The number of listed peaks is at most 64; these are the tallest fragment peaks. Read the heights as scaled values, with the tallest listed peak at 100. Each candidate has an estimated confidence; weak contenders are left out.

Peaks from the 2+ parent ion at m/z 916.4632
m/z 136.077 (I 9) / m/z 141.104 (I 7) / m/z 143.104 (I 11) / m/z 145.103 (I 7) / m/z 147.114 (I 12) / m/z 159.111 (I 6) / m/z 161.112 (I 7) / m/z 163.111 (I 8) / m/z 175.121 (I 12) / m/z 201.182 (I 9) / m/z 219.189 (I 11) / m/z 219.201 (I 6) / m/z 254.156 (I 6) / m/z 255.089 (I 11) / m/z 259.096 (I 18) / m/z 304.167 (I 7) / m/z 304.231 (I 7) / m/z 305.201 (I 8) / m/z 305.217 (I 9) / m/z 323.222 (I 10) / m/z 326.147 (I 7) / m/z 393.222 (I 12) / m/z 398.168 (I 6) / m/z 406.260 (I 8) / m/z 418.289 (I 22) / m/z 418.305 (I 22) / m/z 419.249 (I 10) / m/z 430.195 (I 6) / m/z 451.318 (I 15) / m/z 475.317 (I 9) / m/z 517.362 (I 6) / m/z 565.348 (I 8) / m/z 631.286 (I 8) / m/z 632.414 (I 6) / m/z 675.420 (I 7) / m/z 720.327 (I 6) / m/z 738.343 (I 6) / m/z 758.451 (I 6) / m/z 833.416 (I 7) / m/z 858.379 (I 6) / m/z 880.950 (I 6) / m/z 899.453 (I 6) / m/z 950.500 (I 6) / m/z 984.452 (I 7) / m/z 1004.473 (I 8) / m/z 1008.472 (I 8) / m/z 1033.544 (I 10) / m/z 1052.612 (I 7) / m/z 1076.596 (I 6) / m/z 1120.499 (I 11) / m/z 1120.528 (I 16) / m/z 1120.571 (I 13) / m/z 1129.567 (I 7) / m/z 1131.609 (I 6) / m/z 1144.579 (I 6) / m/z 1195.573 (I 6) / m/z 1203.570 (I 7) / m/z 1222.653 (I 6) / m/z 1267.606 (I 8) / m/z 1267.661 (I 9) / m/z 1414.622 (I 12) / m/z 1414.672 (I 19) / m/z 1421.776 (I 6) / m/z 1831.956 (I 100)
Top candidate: (itraq8)-IFFPEASEVDFAR
Confidence in the match: 90%
Close rivals: none close
Modified residues: an iTRAQ 8-plex tag on the N-terminus; Elemental formula: C79[13C]7H126N19[15N]O24; Calculated mass: 1830.9459 Da; Intensity explained: 29%; Bond coverage: 5 of 12; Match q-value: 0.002; Source protein: DUF1995 domain-containing protein (Ahy_Scaffold1g107360, A0A444WVI5); Species: Arachis hypogaea; Residues the ladder does not order: P4-D10, F11-A12
Matched peaks:
mz,ion
175.121,y1
393.222,y3
418.289,b1
1120.528,y10
1267.606,y11
1414.672,y12
1831.956,p

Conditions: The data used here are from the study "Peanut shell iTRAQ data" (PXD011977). Species of origin: Arachis hypogaea. The sample: run type: fraction series; material: shell; extract: high-pH reversed-phase peptide fraction; itraq channels: mixed treatment conditions. Enzymatic digestion was performed using trypsin. The spectra were recorded on TripleTOF 5600.